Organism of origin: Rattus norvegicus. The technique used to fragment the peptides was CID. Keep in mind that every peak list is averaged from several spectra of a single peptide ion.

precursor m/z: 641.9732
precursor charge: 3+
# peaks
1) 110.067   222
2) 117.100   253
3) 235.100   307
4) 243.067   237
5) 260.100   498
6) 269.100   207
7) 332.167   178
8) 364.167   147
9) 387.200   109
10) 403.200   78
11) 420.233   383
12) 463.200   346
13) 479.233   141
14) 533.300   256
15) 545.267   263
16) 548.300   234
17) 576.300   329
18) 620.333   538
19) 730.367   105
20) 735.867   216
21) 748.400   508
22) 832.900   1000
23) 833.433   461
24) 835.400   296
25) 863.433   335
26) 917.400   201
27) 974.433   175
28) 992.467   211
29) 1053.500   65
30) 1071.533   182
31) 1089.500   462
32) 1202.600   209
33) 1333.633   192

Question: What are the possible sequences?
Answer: VC(+57.02)PPHMLPEDGASLSSAR
Confidence in the match: very high

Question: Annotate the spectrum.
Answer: 832.900: y16++, 620.333: y6, 748.400: y8, 260.100: b2, 1089.500: y11, 420.233: y4, 863.433: y9, 576.300: PPHML internal, 835.400: b7, 545.267: y11++, 533.300: y5, 735.867: y14++, 992.467: y10, 1202.600: y12, 1333.633: y13, 1071.533: y11-H2O, 332.167: PPH internal, 974.433: y10-H2O, 730.367: y8-H2O, 403.200: y4-NH3

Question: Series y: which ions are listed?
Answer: y4, y5, y6, y8, y9, y10, y11, y12, y13, y14 and y16.

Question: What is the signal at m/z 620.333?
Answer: m/z 620.333 is due to y6, that is, the last 6 residues (SLSSAR), charge 1+.

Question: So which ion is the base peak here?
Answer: The ion y16++ gives the peak at m/z 832.900; it corresponds to the last 16 residues (PPHMLPEDGASLSSAR), charge 2+.

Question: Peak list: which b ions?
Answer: b2 and b7.